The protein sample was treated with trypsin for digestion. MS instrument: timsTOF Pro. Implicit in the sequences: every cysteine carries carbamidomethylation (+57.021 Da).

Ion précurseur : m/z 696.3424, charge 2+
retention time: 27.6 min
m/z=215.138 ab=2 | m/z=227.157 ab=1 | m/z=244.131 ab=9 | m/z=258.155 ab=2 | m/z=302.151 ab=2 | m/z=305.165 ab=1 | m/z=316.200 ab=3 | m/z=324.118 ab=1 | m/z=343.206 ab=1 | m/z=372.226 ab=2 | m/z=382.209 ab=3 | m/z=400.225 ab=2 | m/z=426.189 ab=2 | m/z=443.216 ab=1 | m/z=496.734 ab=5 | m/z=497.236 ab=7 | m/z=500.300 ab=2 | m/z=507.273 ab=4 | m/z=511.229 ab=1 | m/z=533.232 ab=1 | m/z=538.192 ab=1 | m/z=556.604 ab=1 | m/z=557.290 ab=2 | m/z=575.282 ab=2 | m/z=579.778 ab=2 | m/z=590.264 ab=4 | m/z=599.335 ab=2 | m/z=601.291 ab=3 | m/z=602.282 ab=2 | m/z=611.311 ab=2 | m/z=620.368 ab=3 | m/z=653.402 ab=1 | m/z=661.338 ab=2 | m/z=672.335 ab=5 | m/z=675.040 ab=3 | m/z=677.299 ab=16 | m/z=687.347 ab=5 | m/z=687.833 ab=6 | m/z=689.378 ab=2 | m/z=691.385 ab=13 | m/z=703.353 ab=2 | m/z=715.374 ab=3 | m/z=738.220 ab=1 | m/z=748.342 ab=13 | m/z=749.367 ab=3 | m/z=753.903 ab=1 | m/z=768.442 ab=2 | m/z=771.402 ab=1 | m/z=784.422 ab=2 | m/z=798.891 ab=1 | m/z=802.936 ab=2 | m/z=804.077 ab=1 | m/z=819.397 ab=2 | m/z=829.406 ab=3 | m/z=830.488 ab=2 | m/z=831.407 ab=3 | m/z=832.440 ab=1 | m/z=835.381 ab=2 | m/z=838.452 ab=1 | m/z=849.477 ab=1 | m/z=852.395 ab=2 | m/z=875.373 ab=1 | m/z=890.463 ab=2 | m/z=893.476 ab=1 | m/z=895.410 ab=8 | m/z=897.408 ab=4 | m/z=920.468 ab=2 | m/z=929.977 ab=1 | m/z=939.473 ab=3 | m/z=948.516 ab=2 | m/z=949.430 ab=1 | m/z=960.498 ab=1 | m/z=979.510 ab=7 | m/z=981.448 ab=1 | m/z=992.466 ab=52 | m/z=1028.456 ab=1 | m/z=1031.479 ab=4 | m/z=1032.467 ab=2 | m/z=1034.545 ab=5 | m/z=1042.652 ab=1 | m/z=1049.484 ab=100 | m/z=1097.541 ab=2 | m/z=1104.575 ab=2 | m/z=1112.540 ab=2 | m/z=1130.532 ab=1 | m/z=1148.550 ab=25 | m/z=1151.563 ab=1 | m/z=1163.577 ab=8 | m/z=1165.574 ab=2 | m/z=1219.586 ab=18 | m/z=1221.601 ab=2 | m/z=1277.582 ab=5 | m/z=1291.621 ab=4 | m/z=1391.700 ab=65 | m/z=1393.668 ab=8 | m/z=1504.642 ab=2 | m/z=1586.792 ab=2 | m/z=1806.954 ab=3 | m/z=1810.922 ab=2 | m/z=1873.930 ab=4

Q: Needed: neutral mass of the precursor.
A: Multiplying (m/z − 1.00728) by 2 gives a neutral mass of 1390.670 Da.

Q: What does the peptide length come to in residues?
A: A total of 13 residues.

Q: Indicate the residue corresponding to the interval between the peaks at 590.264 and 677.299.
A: The residue mass of serine (S) is 87.032, which matches the gap of 87.035.

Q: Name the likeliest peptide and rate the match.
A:
  TAAVGPFASNWDR | 99%

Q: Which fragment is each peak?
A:
590.26 y4
677.30 y5
748.34 y6
895.41 y7
992.47 y8
496.73 y8++
1049.48 y9
1148.55 y10
1219.59 y11
244.13 b3
400.23 b5
715.37 b8
1031.48 y9-H2O
1032.47 y9-NH3
1130.53 y10-H2O
601.29 y11-H2O++
382.21 b5-H2O
372.23 a5
687.35 parent-H2O++
687.83 parent-NH3++
302.15 internal GPF

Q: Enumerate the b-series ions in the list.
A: b3, b5 and b8.

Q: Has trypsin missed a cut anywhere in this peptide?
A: Missed cleavages: none.